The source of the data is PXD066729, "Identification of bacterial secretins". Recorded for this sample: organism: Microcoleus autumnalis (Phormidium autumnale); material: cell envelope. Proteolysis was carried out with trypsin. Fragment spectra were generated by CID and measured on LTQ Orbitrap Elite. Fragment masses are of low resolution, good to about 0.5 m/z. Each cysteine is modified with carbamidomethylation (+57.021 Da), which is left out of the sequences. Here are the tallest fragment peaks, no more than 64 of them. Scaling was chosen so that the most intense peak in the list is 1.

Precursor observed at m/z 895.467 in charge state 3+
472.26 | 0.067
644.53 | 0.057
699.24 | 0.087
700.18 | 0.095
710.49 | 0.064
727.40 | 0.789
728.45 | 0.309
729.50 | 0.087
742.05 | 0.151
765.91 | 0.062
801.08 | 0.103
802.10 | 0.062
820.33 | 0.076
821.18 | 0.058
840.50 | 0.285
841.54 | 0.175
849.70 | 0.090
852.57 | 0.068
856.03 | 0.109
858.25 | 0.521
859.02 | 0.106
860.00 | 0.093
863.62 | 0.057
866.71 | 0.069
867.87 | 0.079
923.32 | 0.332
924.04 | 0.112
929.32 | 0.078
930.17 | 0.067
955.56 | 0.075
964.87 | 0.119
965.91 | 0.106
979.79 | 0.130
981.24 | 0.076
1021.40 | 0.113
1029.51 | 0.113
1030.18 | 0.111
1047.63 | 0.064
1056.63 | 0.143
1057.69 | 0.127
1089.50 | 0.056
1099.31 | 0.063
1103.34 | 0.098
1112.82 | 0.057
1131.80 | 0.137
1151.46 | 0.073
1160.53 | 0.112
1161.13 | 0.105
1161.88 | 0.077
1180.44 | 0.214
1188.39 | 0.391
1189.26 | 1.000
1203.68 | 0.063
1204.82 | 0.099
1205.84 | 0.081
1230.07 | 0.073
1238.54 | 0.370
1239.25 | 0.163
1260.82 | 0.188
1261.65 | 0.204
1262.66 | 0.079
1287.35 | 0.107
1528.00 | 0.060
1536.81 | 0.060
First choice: LPVGGGFEAFAIAGHGFTDIPGTPSIR
Est. probability: 99%
Share of listed intensity explained: 43%; Backbone bonds with an ion: 12 of 26; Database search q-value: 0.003; Observed mass: 2683.379 Da; Order not fixed by the main ion series: P2-V3, G4-E8, F10-G14, P21-T23, P24-R27
Marked peaks: {"y4": 472.26, "b14^2+": 644.53, "y13^2+": 699.24, "y7-NH3": 710.49, "y7": 727.40, "y7 M+1": 728.45, "y8": 840.50, "y8 M+1": 841.54, "y26^3+": 858.25, "b19^2+": 923.32, "y18^2+": 929.32, "y9": 955.56, "y19^2+": 964.87, "b20^2+": 979.79, "y20^2+ or b11-NH3": 1029.51, "b22-H2O^2+": 1047.63, "y10": 1056.63, "y24^2+": 1188.39, "y11": 1203.68, "y12": 1260.82}